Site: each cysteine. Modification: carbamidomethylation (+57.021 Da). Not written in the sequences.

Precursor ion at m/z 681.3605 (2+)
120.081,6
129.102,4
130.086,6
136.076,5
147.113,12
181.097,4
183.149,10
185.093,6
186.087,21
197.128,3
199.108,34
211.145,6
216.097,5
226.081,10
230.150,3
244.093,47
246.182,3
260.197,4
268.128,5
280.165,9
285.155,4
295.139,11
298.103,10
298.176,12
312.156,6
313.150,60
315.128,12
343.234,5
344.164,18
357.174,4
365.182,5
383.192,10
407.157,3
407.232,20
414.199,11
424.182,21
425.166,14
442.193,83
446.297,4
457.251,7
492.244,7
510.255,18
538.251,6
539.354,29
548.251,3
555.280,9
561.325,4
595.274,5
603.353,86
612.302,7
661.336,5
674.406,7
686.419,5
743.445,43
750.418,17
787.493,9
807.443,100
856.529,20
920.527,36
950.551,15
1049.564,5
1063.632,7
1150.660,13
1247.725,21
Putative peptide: [Formyl]-VANEIGFPVM[Oxidation]IK, 0.75
Fragment matches:
| m/z | ion |
|---|---|
| 120.081 | immonium F |
| 129.102 | y1-H2O |
| 130.086 | y1-NH3 |
| 147.113 | y1 |
| 181.097 | b2-H2O |
| 186.087 | internal-AN |
| 197.128 | internal-PV |
| 199.108 | b2 |
| 216.097 | internal-NE-CO |
| 226.081 | internal-NE-H2O |
| 244.093 | internal-NE |
| 260.197 | y2 |
| 285.155 | a3 |
| 295.139 | b3-H2O |
| 313.150 | b3 |
| 315.128 | internal-ANE |
| 343.234 | y3-CH4SO |
| 344.164 | internal-PVM[Oxidation] |
| 357.174 | internal-NEI |
| 407.232 | y3 |
| 414.199 | a4 |
| 424.182 | b4-H2O |
| 425.166 | b4-NH3 |
| 442.193 | b4 |
| 457.251 | internal-PVM[Oxidation]I |
| 538.251 | b5-NH3 |
| 539.354 | y5-CH4SO |
| 555.280 | b5 |
| 595.274 | b6-NH3 |
| 603.353 | y5 |
| 612.302 | b6 |
| 686.419 | y6-CH4SO |
| 743.445 | y7-CH4SO |
| 750.418 | y6 |
| 807.443 | y7 |
| 856.529 | y8-CH4SO |
| 920.527 | y8 |
| 1049.564 | y9 |

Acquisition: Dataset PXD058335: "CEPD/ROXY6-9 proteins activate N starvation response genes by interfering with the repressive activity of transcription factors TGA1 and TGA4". In terms of species, the sample is from Arabidopsis thaliana. Proximity labeling (TurboID) was used to identify proteins near the glutaredoxin-like protein ROXY9/CEPD in Arabidopsis roots, to understand how CEPDs activate nitrogen starvation response genes through TGA1/TGA4 transcription factors. Roots from UBQ10:HA2-TurboID-ROXY9 lines (cepd quadruple mutant background) and a UBQ10:HA2-TurboID control line, grown under full-nutrition or full-to-low nitrogen transfer regimes, were biotin-labeled in 4 independent experiments. The sample: strain: Col-0; material: root; treatment: biotin 150 µM, 1 h; extract: streptavidin pull-down of biotinylated proteins. Protease for the digest: trypsin. Data were collected on Q Exactive HF. These are deconvoluted peaks, so an ion of higher charge, the precursor included, can appear at its 1+ m/z.